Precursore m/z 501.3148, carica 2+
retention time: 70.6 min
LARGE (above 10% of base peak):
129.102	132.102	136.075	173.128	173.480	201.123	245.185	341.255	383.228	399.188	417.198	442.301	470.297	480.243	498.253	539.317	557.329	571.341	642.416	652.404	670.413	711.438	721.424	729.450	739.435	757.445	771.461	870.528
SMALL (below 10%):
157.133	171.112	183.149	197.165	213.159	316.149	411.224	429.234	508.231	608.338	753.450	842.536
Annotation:
132.102,y1 +L
245.185,y2 +L
341.255,b3 +KIV
470.297,b4 +E
557.329,b5 +S
670.413,b6 +L
757.445,b7 +S
870.528,b8 +L
539.317,b5-H2O
652.404,b6-H2O
739.435,b7-H2O
442.301,a4
642.416,a6
729.450,a7
842.536,a8
173.128,int SL-CO
201.123,int SL
213.159,int IV
316.149,int VES
417.198,int ESLS
429.234,int IVES
Sequences that fit:
#1 KIVESLSLL - 0.98
Mods: none; Molecular formula: C46H84N10O14; Calculated mass: 1000.6168 Da; Precursor error: -1.8 ppm; Cleavages seen: 6 of 8; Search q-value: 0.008; Protein match: Dynamin-like GTPase OPA1, mitochondrial (OPA1, O60313); Protein positions: 171-179; Organism: Homo sapiens; Neutral mass: 1000.615 Da

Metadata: Sampled organism(s): Homo sapiens. Conditions of this sample: run type: fraction series; strain: SK-N-MC expressing HLA-A*02:01; material: cells; health: Ewing sarcoma; treatment: untreated; extract: HLA class I peptides (bb7.2 immunoprecipitation); fraction: 6. No enzymatic digestion preceded the measurement of these peptides. The experiment used Orbitrap Fusion as its mass spectrometer.